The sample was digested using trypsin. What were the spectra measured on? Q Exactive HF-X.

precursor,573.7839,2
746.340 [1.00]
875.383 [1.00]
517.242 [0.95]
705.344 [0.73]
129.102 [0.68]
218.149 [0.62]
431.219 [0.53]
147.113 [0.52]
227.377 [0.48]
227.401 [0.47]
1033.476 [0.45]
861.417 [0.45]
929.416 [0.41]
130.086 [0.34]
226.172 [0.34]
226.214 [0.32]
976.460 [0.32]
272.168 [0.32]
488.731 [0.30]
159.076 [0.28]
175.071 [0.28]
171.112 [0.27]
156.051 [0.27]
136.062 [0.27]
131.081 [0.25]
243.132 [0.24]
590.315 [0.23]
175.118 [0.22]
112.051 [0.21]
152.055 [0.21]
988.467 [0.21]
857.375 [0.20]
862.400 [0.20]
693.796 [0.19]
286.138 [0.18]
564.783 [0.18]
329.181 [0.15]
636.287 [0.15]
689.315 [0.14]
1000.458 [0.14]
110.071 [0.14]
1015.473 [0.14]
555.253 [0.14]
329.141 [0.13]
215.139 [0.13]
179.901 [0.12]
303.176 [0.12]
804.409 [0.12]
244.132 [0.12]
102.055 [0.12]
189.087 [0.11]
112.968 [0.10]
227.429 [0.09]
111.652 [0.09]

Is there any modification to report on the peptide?
The answer is no.

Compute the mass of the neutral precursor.
(m/z − 1.00728) × 2 = 1145.553 Da.

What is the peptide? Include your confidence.
LGDGVDKDEAK (0.99)

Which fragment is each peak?
147.11 y1 | 218.15 y2 | 590.32 y5 | 705.34 y6 | 804.41 y7 | 861.42 y8 | 431.22 y8 2+ | 976.46 y9 | 488.73 y9 2+ | 1033.48 y10 | 517.24 y10 2+ | 171.11 b2 | 286.14 b3 | 929.42 b9 | 1000.46 b10 | 129.10 y1-H2O | 130.09 y1-NH3 | 329.18 y3-H2O | 1015.47 y10-H2O | 564.78 prec-H2O 2+ | 102.06 Imm-E

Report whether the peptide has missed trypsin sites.
1, C-terminal to K7.

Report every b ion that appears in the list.
b2, b3, b9 and b10.

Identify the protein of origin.
Cytochrome c oxidase assembly factor 7 (COA7, Q96BR5), residues 196 to 206.

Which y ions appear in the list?
y1, y2, y5, y6, y7, y8, y9 and y10.